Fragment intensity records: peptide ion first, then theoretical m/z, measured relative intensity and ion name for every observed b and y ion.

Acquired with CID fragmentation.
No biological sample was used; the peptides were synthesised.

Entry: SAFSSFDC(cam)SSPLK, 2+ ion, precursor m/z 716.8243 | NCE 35
260.197 4 y2
306.145 11 b3
346.176 3 y6++
357.250 29 y3
393.177 8 b4
444.282 28 y4
477.223 1 y8++
480.209 7 b5
520.740 3 y9++
531.314 16 y5
564.255 4 y10++
627.277 12 b6
637.790 100 y11++
673.308 23 y12++
691.344 21 y6
742.304 6 b7
806.371 35 y7
902.335 6 b8
953.440 62 y8
989.367 17 b9
1040.472 31 y9
1076.399 18 b10
1127.504 34 y10
1173.452 5 b11
1274.572 5 y11
1286.536 17 b12
1345.609 1 y12

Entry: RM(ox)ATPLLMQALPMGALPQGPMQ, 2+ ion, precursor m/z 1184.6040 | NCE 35
375.170 2 y3
375.181 2 b3
432.191 8 y4
476.229 3 b4
560.250 1 y5
573.281 1 b5
657.302 74 y6
670.365 1 b12++
686.365 2 b6
764.396 1 b14++
770.387 12 y7
799.449 6 b7
841.424 1 y8
856.456 1 b16++
898.445 5 y9
930.490 7 b8
997.523 3 b19++
1029.486 2 y10
1046.049 1 b20++
1058.549 7 b9
1111.569 11 b21++
1126.538 100 y11
1129.586 15 b10
1239.622 9 y12
1242.670 89 b11
1310.660 4 y13
1339.723 1 b12
1438.718 5 y14
1470.763 7 b13
1527.784 2 b14
1569.759 4 y15
1598.822 11 b15
1682.843 2 y16
1711.906 64 b16
1795.927 1 y17
1808.958 1 b17
1892.979 4 y18
1937.017 6 b18
1994.027 3 y19
1994.038 3 b19

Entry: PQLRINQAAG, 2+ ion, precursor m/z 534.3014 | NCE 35
218.114 1 y3
226.119 12 b2
304.698 1 b5++
339.203 5 b3
346.172 2 y4
361.719 7 b6++
365.204 1 y7++
421.746 1 y8++
425.748 45 b7++
460.215 2 y5
461.267 67 b8++
485.775 1 y9++
495.304 12 b4
496.785 100 b9++
573.299 1 y6
608.388 11 b5
722.431 12 b6
729.400 5 y7
842.484 17 y8
850.489 11 b7
921.526 8 b8
970.543 2 y9
992.564 1 b9

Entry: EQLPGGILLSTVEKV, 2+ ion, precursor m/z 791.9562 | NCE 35
246.181 2 y2
258.108 5 b2
371.193 10 b3
375.224 5 y3
388.232 1 y7++
468.245 1 b4
474.292 5 y4
501.316 1 y9++
525.267 1 b5
529.826 1 y10++
558.337 1 y11++
575.340 9 y5
582.288 1 b6
606.864 100 y12++
662.372 31 y6
663.406 28 y13++
695.372 5 b7
727.435 1 y14++
775.456 18 y7
808.456 3 b8
888.540 30 y8
921.540 9 b9
1001.624 5 y9
1008.572 3 b10
1058.646 5 y10
1109.620 2 b11
1115.667 6 y11
1208.688 3 b12
1212.720 99 y12
1325.804 9 y13
1337.731 4 b13
1453.862 1 y14
1465.826 1 b14

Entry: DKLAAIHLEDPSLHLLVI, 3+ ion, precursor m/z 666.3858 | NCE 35
231.170 14 y2
244.129 8 b2
250.147 1 b5++
306.689 1 b6++
344.254 8 y3
354.244 3 y6++
357.213 11 b3
375.219 15 b7++
428.250 9 b4
431.761 13 b8++
446.287 8 y8++
457.338 11 y4
496.282 16 b9++
499.287 7 b5
553.796 100 b10++
568.322 17 y10++
594.397 13 y5
602.322 54 b11++
612.372 26 b6
645.838 30 b12++
693.393 10 y12++
702.380 11 b13++
707.481 6 y6
749.430 22 b7
749.935 24 y13++
770.910 16 b14++
794.513 4 y7
820.972 22 y15++
827.452 37 b15++
862.515 10 b8
877.514 79 y16++
883.994 68 b16++
891.566 30 y8
941.562 4 y17++
991.557 3 b9
1006.593 11 y9
1106.584 8 b10
1135.636 9 y10
1203.637 5 b11
1248.720 4 y11

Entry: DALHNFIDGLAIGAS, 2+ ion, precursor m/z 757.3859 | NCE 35
234.108 2 y3
300.155 1 b3
347.193 14 y4
406.208 1 b7++
418.230 16 y5
437.214 1 b4
463.722 1 b8++
492.233 1 b9++
531.314 1 y6
548.775 12 b10++
551.257 1 b5
584.293 51 b11++
588.335 5 y7
607.812 1 y12++
640.835 61 b12++
664.354 1 y13++
669.346 40 b13++
698.326 5 b6
703.362 11 y8
704.865 100 b14++
811.410 20 b7
816.446 3 y9
926.437 13 b8
963.515 1 y10
983.458 4 b9
1077.557 1 y11
1096.542 56 b10
1167.579 68 b11
1214.616 1 y12
1280.663 36 b12
1327.700 1 y13
1337.685 5 b13
1408.722 1 b14

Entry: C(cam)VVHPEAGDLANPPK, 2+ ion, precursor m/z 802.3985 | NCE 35
244.166 1 y2
260.106 4 b2
341.218 22 y3
359.175 6 b3
377.708 2 y7++
397.187 2 b7++
455.261 4 y4
496.234 25 b4
506.259 1 y10++
526.298 2 y5
539.753 2 b10++
554.785 3 y11++
575.271 2 b11++
593.286 1 b5
623.315 19 y12++
632.293 10 b12++
639.382 17 y6
672.849 12 y13++
680.819 5 b13++
722.329 3 b6
722.383 3 y14++
729.346 4 b14++
754.409 3 y7
793.366 80 b7
811.431 4 y8
850.388 1 b8
882.468 8 y9
965.415 17 b9
1011.511 3 y10
1078.499 4 b10
1108.563 100 y11
1149.536 9 b11
1245.622 13 y12
1263.579 40 b12
1344.691 4 y13
1360.631 1 b13
1457.684 1 b14

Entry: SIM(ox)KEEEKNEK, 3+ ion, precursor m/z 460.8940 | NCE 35
147.113 1 y1
201.123 7 b2
259.650 1 y4++
276.155 2 y2
303.152 1 b5++
324.172 9 y5++
348.159 1 b3
367.673 1 b6++
388.693 2 y6++
390.198 3 y3
432.194 8 b7++
453.214 1 y7++
476.254 1 b4
517.262 11 y8++
518.293 5 y4
553.263 1 b9++
590.779 100 y9++
605.296 3 b5
617.785 6 b10++
647.321 4 y10++
647.336 4 y5
734.339 7 b6
776.378 1 y6
863.382 1 b7
905.421 2 y7
991.477 1 b8
1033.516 1 y8
1105.519 1 b9

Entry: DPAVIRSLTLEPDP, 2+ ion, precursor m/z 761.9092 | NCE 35
213.087 1 b2
231.098 6 y2
284.124 3 b3
328.150 29 y3
370.208 1 b7++
383.193 5 b4
426.751 1 b8++
457.193 36 y4
477.274 1 b9++
496.277 5 b5
514.275 6 y9++
533.816 1 b10++
570.277 6 y5
570.817 9 y10++
598.338 7 b11++
646.864 12 b12++
652.378 10 b6
655.869 5 y12++
671.325 58 y6
704.378 100 b13++
704.396 100 y13++
739.410 77 b7
784.409 5 y7
852.494 19 b8
871.441 5 y8
953.541 12 b9
1027.542 3 y9
1066.625 67 b10
1140.626 25 y10
1195.668 65 b11
1239.694 6 y11
1292.721 1 b12
1310.731 1 y12
1407.748 4 b13
1407.784 4 y13

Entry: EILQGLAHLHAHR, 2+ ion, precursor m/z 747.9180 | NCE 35
243.134 14 b2
312.178 23 y2
356.218 7 b3
383.215 47 y3
421.231 5 y7++
477.773 4 y8++
484.277 10 b4
488.285 11 b9++
520.274 100 y4
541.298 45 b5
570.313 11 y10++
592.333 8 b11++
626.855 98 y11++
633.358 68 y5
654.382 15 b6
660.862 8 b12++
683.397 61 y12++
725.419 35 b7
770.417 98 y6
841.454 91 y7
862.478 34 b8
954.538 21 y8
975.562 44 b9
1011.560 90 y9
1112.621 29 b10
1139.618 31 y10
1183.658 18 b11
1252.702 7 y11
1320.717 32 b12
1365.786 4 y12

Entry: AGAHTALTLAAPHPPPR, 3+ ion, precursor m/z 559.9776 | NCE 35
169.085 1 b4++
175.119 1 y1
185.116 1 y3++
200.103 1 b3
219.608 1 b5++
233.642 7 y4++
255.127 1 b6++
272.172 2 y2
302.172 8 y5++
337.162 10 b4
350.698 33 y6++
362.193 1 b8++
369.224 7 y3
386.217 6 y7++
418.735 8 b9++
421.735 5 y8++
438.210 9 b5
454.253 12 b10++
466.277 100 y4
478.277 9 y9++
489.772 4 b11++
509.247 8 b6
528.801 18 y10++
538.298 10 b12++
585.343 19 y11++
603.336 9 y5
606.828 29 b13++
620.862 36 y12++
622.331 12 b7
655.354 16 b14++
671.385 61 y13++
700.389 43 y6
723.378 7 b8
739.915 8 y14++
771.426 9 y7
775.434 3 y15++
836.462 6 b9
842.463 5 y8
907.500 12 b10
955.547 1 y9
978.537 24 b11
1056.595 1 y10
1075.589 1 b12
1212.648 1 b13

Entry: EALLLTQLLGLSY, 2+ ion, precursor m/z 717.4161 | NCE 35
269.113 36 y2
314.171 4 b3
382.197 3 y3
427.255 13 b4
439.219 61 y4
540.339 60 b5
552.303 12 y5
641.387 8 b6
665.387 11 y6
769.445 6 b7
793.445 12 y7
882.529 10 b8
894.493 100 y8
995.614 33 b9
1007.577 10 y9
1052.635 6 b10
1120.661 40 y10
1165.719 92 b11
1233.745 2 y11
1252.751 20 b12

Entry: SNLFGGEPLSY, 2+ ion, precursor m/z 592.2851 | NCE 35
182.081 15 y1
202.082 3 b2
269.113 13 y2
315.166 9 b3
382.197 2 y3
462.235 21 b4
479.250 100 y4
519.256 7 b5
576.278 16 b6
608.293 14 y5
665.314 6 y6
705.320 60 b7
722.336 24 y7
802.373 1 b8
869.404 8 y8
915.457 19 b9
982.488 2 y9
1002.489 18 b10
1096.531 1 y10